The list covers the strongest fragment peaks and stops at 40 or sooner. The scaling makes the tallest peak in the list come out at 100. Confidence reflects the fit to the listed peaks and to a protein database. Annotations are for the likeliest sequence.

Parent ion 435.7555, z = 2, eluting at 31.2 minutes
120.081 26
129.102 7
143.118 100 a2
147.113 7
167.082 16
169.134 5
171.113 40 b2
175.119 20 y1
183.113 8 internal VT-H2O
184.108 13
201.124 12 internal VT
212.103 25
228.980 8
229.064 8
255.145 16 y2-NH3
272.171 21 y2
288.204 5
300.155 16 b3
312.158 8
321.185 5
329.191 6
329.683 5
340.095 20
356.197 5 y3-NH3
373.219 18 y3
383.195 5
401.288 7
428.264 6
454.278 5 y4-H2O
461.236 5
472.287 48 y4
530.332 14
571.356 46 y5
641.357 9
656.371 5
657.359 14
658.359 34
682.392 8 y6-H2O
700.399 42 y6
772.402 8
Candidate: GLEVVTPR
Confidence: 0.99
Close rivals: nothing close
Elemental formula: C38H67N11O12
Monoisotopic mass: 869.4971 Da
Cleavages seen: 6 of 7
Neutral mass: 869.496 Da
Order taken from the database: G1-L2

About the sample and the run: Proteolysis was carried out with trypsin. These are HCD spectra acquired on Orbitrap Exploris 480.